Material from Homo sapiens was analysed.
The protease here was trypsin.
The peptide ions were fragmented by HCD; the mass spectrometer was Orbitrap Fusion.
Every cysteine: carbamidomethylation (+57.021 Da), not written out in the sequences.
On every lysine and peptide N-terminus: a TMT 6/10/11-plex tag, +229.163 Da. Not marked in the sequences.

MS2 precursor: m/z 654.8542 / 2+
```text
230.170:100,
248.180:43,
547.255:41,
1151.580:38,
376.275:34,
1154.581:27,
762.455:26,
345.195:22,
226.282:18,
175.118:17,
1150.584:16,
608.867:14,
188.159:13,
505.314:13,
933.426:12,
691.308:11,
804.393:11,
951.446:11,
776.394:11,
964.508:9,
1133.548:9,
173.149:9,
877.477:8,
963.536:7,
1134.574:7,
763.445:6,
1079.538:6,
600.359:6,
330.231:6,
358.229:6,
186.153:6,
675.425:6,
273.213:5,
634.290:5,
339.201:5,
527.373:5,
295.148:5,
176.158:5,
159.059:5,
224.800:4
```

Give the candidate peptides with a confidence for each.
DSDSGLEK - 0.99

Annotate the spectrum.
376.275 → y1
505.314 → y2
675.425 → y4
762.455 → y5
877.477 → y6
964.508 → y7
345.195 → b1
547.255 → b3
634.290 → b4
691.308 → b5
804.393 → b6
933.426 → b7
776.394 → a6
230.170 → whole tag

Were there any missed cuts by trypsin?
Zero.

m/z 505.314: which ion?
That peak, m/z 505.314, is y2: the last 2 residues (EK), charge 1+.